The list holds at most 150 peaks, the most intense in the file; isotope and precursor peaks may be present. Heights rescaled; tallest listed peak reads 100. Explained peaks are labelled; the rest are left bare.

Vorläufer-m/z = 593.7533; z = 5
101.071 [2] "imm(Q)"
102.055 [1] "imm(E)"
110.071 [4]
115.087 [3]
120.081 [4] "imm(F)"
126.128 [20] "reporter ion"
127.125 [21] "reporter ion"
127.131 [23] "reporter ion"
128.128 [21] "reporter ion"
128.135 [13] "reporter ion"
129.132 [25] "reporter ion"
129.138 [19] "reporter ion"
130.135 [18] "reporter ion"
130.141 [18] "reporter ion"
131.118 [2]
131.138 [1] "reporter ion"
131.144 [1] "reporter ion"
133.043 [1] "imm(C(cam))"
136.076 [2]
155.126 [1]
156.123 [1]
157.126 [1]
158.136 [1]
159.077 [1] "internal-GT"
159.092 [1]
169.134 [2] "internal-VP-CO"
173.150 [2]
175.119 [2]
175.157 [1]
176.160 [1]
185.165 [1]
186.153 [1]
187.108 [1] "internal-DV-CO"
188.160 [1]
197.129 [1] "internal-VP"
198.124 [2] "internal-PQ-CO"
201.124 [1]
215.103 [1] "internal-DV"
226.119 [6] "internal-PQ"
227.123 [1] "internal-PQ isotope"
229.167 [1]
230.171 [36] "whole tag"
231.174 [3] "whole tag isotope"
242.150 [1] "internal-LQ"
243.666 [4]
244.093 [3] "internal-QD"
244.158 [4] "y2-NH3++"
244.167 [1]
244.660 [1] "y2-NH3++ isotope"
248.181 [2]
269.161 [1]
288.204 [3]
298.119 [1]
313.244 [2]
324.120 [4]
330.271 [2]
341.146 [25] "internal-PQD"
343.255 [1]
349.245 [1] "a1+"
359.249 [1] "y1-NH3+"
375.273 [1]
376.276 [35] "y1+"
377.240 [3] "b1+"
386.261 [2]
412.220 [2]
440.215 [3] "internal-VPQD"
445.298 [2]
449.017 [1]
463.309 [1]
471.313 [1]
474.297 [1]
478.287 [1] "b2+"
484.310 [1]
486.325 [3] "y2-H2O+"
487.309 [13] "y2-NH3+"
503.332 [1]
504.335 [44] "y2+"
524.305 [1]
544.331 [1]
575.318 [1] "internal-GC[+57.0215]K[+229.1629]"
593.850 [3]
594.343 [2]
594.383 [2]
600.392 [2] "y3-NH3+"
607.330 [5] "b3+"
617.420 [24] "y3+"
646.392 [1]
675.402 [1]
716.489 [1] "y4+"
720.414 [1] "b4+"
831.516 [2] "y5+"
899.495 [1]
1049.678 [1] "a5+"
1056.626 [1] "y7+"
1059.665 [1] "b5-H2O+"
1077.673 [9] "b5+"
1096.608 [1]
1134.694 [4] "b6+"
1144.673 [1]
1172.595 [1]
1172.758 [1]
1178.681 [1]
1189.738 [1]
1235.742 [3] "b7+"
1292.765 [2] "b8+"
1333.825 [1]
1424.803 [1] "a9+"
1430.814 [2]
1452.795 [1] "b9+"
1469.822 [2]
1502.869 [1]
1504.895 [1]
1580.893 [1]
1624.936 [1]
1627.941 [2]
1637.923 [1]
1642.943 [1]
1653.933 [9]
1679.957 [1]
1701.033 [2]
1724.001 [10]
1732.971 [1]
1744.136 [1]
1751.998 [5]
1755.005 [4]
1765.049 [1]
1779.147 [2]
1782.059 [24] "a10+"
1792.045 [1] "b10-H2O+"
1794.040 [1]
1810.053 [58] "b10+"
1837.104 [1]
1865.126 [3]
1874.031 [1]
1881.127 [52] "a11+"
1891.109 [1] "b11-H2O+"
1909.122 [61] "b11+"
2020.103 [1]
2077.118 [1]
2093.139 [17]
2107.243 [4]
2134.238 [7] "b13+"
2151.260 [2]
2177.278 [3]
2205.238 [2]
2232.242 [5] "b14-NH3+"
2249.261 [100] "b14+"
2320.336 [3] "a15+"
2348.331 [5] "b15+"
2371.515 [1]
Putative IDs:
1) [+229.1629]-FTELK[+229.1629]GTGC[+57.0215]K[+229.1629]VPQDVLQK[+229.1629] | high
PTMs: a TMT 6/10/11-plex tag on the N-terminus, a TMT 6/10/11-plex tag on K5, carbamidomethylation on C9, a TMT 6/10/11-plex tag on K10 and a TMT 6/10/11-plex tag on K18
Elemental formula: C122[13C]16H230N28[15N]4O36S
Monoisotopic mass: 2963.7289 Da
Share of listed intensity explained: 83%
Cleavages seen: 16 of 17
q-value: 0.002
Source protein: Selenide, water dikinase 1 (SEPHS1, P49903)
Position in protein: 23-40
Residues whose order the peaks leave open: P12-Q13

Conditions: The material is from Homo sapiens. Sample details: strain: iPSC line with NKX2-1 GFP and SFTPC tdTomato reporters; material: iPSC-derived alveolar epithelial type 2 cells; genotype: doxycycline-inducible KRAS G12D in AAVS1; extract: whole proteome; tmt mix: doxycycline vs vehicle. Digested with trypsin. Spectrometer: Q Exactive HF-X. The peak lists were processed by MaxQuant, which moves fragments of known charge to their 1+ m/z.